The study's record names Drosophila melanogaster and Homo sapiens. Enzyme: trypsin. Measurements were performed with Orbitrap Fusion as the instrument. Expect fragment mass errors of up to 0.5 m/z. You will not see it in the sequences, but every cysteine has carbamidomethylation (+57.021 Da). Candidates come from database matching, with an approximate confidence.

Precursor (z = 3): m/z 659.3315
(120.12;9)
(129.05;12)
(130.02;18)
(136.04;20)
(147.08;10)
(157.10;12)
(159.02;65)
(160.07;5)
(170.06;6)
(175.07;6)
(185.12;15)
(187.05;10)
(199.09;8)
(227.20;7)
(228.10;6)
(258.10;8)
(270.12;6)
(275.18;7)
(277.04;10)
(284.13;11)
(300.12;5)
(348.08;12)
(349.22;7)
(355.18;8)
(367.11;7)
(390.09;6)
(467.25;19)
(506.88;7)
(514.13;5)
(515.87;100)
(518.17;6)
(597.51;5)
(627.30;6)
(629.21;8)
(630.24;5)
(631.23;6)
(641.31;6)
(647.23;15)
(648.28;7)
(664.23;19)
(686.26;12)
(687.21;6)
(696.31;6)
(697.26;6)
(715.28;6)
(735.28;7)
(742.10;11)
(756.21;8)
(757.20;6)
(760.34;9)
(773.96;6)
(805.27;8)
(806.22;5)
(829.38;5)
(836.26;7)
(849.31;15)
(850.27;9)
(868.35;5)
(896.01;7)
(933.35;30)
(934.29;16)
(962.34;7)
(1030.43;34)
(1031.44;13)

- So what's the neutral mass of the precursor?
  The value is 1974.973 Da, the product of (m/z − 1.00728) and 3.

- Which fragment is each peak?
  y9^2 at 515.87, imm W at 159.02, y9 at 1030.43, y8 at 933.35, imm Y at 136.04, y8^2 at 467.25, y5 at 664.23, y1-NH3 at 130.02, y8 iso1 at 934.29, b6 at 647.23, y9 iso1 at 1031.44, y1-H2O at 129.05, b3 at 348.08, y4^2 at 284.13, b2 at 277.04, y1 at 147.08, b7 at 760.34, y2-NH3 at 258.10, b6-H2O at 629.21, y6 at 735.28, y7 at 836.26, y2 at 275.18, b6 iso1 at 648.28, b13-H2O^2 at 696.31

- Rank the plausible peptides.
  M(+15.99)EASVLLWPPTAPYEQK - 0.99

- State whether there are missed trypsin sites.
  No missed cleavages.

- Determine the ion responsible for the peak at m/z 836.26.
  Ion y7 is the peak at m/z 836.26: the last 7 residues (TAPYEQK), charge 1+.

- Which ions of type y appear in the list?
  y1, y2, y4, y5, y6, y7, y8 and y9.